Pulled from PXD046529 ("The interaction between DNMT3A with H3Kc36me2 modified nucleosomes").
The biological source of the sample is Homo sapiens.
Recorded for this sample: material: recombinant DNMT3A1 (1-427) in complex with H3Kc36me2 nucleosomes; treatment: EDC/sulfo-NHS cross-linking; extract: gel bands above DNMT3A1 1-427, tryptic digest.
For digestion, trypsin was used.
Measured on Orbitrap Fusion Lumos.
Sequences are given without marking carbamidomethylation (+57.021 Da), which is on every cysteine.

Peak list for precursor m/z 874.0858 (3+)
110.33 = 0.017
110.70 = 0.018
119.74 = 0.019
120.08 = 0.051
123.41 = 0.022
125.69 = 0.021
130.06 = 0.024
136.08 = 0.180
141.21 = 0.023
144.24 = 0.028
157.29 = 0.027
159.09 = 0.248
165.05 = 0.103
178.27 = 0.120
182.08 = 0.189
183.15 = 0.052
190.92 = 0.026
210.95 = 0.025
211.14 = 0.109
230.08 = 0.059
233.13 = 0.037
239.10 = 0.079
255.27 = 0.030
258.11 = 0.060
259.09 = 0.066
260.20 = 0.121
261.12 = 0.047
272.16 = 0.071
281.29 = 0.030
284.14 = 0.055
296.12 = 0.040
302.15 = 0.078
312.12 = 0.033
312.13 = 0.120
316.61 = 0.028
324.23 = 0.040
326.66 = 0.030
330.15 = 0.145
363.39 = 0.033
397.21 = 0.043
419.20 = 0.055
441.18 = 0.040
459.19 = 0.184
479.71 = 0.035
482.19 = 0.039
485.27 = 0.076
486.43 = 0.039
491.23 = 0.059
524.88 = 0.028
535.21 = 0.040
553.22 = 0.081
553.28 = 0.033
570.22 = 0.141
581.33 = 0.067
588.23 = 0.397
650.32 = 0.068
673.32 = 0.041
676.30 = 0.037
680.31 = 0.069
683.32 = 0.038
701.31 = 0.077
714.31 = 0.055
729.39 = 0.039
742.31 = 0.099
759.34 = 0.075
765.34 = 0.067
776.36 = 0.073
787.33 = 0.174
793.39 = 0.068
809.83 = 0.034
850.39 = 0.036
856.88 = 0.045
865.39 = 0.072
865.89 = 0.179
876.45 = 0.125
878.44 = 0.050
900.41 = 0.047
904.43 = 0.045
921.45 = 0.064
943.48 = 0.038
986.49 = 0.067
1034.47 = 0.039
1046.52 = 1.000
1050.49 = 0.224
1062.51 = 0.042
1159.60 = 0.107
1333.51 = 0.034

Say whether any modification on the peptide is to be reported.
Yes, it carries oxidation on M4.

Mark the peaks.
182.08 is y1 +Y | 239.10 is y2 +G | 296.12 is y3 +G | 482.19 is y5 +AD | 553.22 is y6 +A | 876.45 is y9 +PLI | 1062.51 is y10 +W | 272.16 is b3 +SAL | 419.20 is b4 +M[+15.9949] | 680.31 is b6 +FN | 793.39 is b7 +L | 921.45 is b8 +Q | 1050.49 is b9 +E | 535.21 is y6-H2O | 729.39 is b7-CH4SO | 776.36 is b7-NH3 | 904.43 is b8-NH3 | 986.49 is b9-CH4SO | 230.08 is int DGG | 258.11 is int AAD | 324.23 is int PLI | 581.33 is int PLIAAD | 120.08 is imm. F | 136.08 is imm. Y | 159.09 is imm. W

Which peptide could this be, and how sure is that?
SALM[+15.9949]FNLQEPYFTWPLIAADGGY
Conf.: 99%
Competing matches: none found

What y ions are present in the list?
y1, y2, y3, y5, y6, y9 and y10.